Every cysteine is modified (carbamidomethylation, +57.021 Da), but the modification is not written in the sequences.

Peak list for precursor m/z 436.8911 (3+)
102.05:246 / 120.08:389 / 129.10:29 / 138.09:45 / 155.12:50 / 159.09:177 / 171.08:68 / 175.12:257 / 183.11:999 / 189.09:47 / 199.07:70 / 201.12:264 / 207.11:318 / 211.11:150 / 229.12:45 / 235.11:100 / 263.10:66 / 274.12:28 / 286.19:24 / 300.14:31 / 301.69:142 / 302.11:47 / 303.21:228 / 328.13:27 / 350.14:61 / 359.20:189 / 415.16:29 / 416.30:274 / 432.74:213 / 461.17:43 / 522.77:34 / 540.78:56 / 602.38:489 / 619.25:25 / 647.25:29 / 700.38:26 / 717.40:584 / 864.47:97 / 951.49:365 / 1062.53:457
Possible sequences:
1. EVESFDWIKR: 0.99
Modified residues: none
Monoisotopic mass: 1307.6510 Da
Share of listed intensity explained: 74%
Cleavages seen: 8 of 9
From protein: Sorting nexin-4 (SMACR_02936, A0A8S8ZZN3)
Residues: 449-458
Protein's organism: Sordaria macrospora
Observed mass: 1307.651 Da
Order not shown by the fragments: E1-V2
Annotated peaks:
* 175.12 = y1 +R
* 303.21 = y2 +K
* 416.30 = y3 +I
* 602.38 = y4 +W
* 301.69 = y4++
* 717.40 = y5 +D
* 359.20 = y5++
* 864.47 = y6 +F
* 432.74 = y6++
* 951.49 = y7 +S
* 540.78 = y8++ +E
* 229.12 = b2 +EV
* 286.19 = y2-NH3
* 700.38 = y5-NH3
* 1062.53 = y8-H2O
* 211.11 = b2-H2O
* 201.12 = a2
* 207.11 = internal SF-CO
* 235.11 = internal SF
* 263.10 = internal FD
* 274.12 = internal DW-CO
* 302.11 = internal DW
* 350.14 = internal SFD
* 120.08 = Imm-F
* 159.09 = Imm-W

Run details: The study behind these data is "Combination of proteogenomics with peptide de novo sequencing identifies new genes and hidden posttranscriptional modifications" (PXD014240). This one is from Sordaria macrospora. Sample details: strain: R19027 (wild type); genotype: wild type; genome: PRJNA391581; material: mycelium; time: 7 days; medium: BMM liquid medium; method: trypsin digestion, pH 8. Protease for the digest: trypsin.